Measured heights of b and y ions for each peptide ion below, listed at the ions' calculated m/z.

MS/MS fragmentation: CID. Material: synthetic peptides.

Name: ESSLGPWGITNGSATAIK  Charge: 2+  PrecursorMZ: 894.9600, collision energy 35
260.197	20	y_2
331.234	50	y_3
417.198	10	b_4
432.282	70	y_4
474.219	30	b_5
503.319	60	y_5
590.351	60	y_6
609.828	20	y_12^2+
647.372	220	y_7
658.354	350	y_13^2+
686.865	480	y_14^2+
743.407	290	y_15^2+
757.352	70	b_7
761.415	280	y_8
786.923	250	y_16^2+
814.373	50	b_8
830.439	30	y_17^2+
862.463	999	y_9
927.457	150	b_9
975.547	220	y_10
1028.505	50	b_10
1032.568	729	y_11
1142.548	50	b_11
1199.569	10	b_12
1218.648	70	y_12
1286.601	30	b_13
1315.700	549	y_13
1357.638	30	b_14
1372.722	490	y_14
1458.686	40	b_15
1485.806	10	y_15
1529.723	50	b_16
1642.807	70	b_17

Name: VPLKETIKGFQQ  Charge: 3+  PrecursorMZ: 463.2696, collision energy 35
147.076	50	y_1
197.128	10	b_2
391.245	30	b_7^2+
438.307	10	b_4
455.292	40	b_8^2+
539.798	30	y_9^2+
557.337	80	b_10^2+
567.350	10	b_5
596.340	50	y_10^2+
607.320	30	y_5
621.366	999	b_11^2+
644.867	190	y_11^2+
781.482	10	b_7

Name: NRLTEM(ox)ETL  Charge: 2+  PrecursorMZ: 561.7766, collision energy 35
233.150	110	y_2
243.145	20	b_4^2+
271.151	60	b_2
362.192	30	y_3
384.235	50	b_3
445.705	60	b_7^2+
485.283	100	b_4
496.229	999	b_8^2+
504.755	190	y_8^2+
509.228	110	y_4
614.326	120	b_5
638.270	50	y_5
739.318	30	y_6
761.361	110	b_6
852.402	70	y_7
890.404	230	b_7
991.451	70	b_8

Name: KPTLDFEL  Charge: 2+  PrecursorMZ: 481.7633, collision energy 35
226.155	80	b_2
261.145	140	y_2
327.203	20	b_3
351.695	110	b_6^2+
408.213	80	y_3
416.216	430	b_7^2+
440.287	100	b_4
523.240	40	y_4
555.314	110	b_5
702.382	260	b_6
737.372	50	y_6
831.425	999	b_7

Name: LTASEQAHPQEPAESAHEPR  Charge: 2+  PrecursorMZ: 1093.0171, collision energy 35
401.214	10	y_3
609.310	20	y_5
630.309	20	b_6
674.318	20	y_12^2+
696.342	90	y_6
701.346	30	b_7
742.847	20	y_13^2+
825.385	20	y_7
838.405	340	b_8
842.395	30	y_15^2+
950.433	40	y_17^2+
957.435	20	b_18^2+
985.951	30	y_18^2+
993.475	330	y_9
1036.475	20	y_19^2+
1063.517	80	b_10
1122.517	60	y_10
1192.559	190	b_11
1250.576	30	y_11
1347.629	999	y_12
1484.688	110	y_13
1489.692	40	b_14
1555.725	40	y_14
1647.761	10	b_16
1784.820	10	b_17
1913.862	110	b_18

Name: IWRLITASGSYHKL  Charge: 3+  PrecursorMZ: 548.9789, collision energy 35
260.197	83	y_2
285.182	28	b_4^2+
341.724	28	b_5^2+
352.690	111	y_6^2+
392.247	83	b_6^2+
396.206	166	y_7^2+
397.256	55	y_3
427.766	111	b_7^2+
431.725	111	y_8^2+
456.272	83	b_3
471.282	83	b_8^2+
482.248	222	y_9^2+
499.793	111	b_9^2+
543.309	222	b_10^2+
560.319	55	y_4
569.356	55	b_4
624.840	28	b_11^2+
647.351	83	y_5
673.383	83	y_12^2+
682.440	139	b_5
693.370	139	b_12^2+
704.373	222	y_6
757.417	999	b_13^2+
766.423	333	y_13^2+
783.488	83	b_6
791.405	194	y_7
854.525	139	b_7
862.442	83	y_8
941.557	55	b_8
963.489	55	y_9

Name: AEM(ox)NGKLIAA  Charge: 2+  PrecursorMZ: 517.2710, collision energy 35
161.092	150	y_2
201.087	40	b_2
274.176	20	y_3
348.122	60	b_3
380.687	20	b_7^2+
387.260	20	y_4
417.231	240	y_8^2+
437.229	270	b_8^2+
462.165	40	b_4
472.747	999	b_9^2+
481.752	50	y_9^2+
572.377	40	y_6
647.282	50	b_6
686.420	80	y_7
760.366	110	b_7
833.455	80	y_8
873.450	679	b_8
944.487	30	b_9

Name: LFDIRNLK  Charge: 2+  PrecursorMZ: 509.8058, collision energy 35
147.113	30	y_1
260.197	30	y_2
261.160	170	b_2
322.216	370	y_5^2+
374.240	40	y_3
376.187	320	b_3
379.730	320	y_6^2+
436.753	20	b_7^2+
453.264	629	y_7^2+
530.341	140	y_4
643.425	619	y_5
645.372	60	b_5
758.452	999	y_6
759.415	549	b_6
872.499	440	b_7
905.520	140	y_7

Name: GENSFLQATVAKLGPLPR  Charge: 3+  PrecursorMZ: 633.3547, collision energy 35
187.071	40	b_2
241.658	20	y_4^2+
272.172	10	y_2
301.114	30	b_3
326.711	10	y_6^2+
388.146	50	b_4
390.758	40	y_7^2+
426.277	40	y_8^2+
475.811	100	y_9^2+
482.309	220	y_4
526.335	70	y_10^2+
535.215	130	b_5
539.330	170	y_5
561.853	90	y_11^2+
623.825	60	b_12^2+
625.883	190	y_12^2+
648.299	30	b_6
652.414	80	y_6
680.367	80	b_13^2+
682.425	999	y_13^2+
708.878	60	b_14^2+
755.959	500	y_14^2+
757.404	200	b_15^2+
776.357	30	b_7
799.475	360	y_15^2+
847.394	210	b_8
856.496	849	y_16^2+
948.442	20	b_9
1047.510	10	b_10
1118.548	20	b_11

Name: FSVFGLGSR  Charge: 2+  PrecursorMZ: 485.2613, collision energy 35
175.119	20	y_1
235.108	200	b_2
262.151	60	y_2
319.172	370	y_3
334.176	140	b_3
368.211	160	y_7^2+
432.257	130	y_4
489.278	40	y_5
538.266	30	b_5
636.346	999	y_6
651.350	100	b_6
708.372	30	b_7
735.415	589	y_7
822.447	90	y_8

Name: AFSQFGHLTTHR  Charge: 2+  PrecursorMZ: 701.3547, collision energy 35
219.113	40	b_2
306.145	30	b_3
312.178	70	y_2
382.712	30	y_6^2+
411.222	10	y_7^2+
413.226	180	y_3
434.203	40	b_4
484.757	110	y_8^2+
495.246	10	b_9^2+
514.273	539	y_4
545.769	10	b_10^2+
548.786	80	y_9^2+
581.272	90	b_5
592.302	999	y_10^2+
614.299	20	b_11^2+
627.357	460	y_5
638.293	50	b_6
665.836	200	y_11^2+
764.416	370	y_6
775.352	220	b_7
821.438	879	y_7
888.436	360	b_8
968.506	589	y_8
989.484	140	b_9
1090.532	50	b_10
1096.565	80	y_9
1183.597	130	y_10
1227.591	190	b_11

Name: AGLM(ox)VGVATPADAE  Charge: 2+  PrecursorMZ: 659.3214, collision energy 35
219.098	20	y_2
334.124	20	y_3
389.185	80	b_4
488.254	120	b_5
502.214	999	y_5
545.275	110	b_6
603.262	869	y_6
644.344	619	b_7
674.299	350	y_7
715.381	829	b_8
773.368	50	y_8
816.428	719	b_9
830.389	150	y_9
929.457	100	y_10
984.518	30	b_11
1099.545	80	b_12
1170.582	90	b_13

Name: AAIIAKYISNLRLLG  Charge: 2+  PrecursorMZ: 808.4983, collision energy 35
256.166	70	b_3
369.250	90	b_4
440.287	150	b_5
458.309	90	y_4
466.284	10	b_9^2+
523.306	20	b_10^2+
568.382	50	b_6
571.393	120	y_5
588.859	120	y_10^2+
624.377	130	y_11^2+
657.898	150	b_12^2+
680.919	190	y_12^2+
685.436	140	y_6
714.440	230	b_13^2+
731.445	260	b_7
737.461	140	y_13^2+
770.982	559	b_14^2+
772.468	509	y_7
772.980	180	y_14^2+
844.529	180	b_8
885.552	500	y_8
931.561	40	b_9
1045.604	30	b_10
1048.615	999	y_9
1158.688	20	b_11
1176.710	430	y_10
1247.747	220	y_11
1314.789	20	b_12
1360.831	50	y_12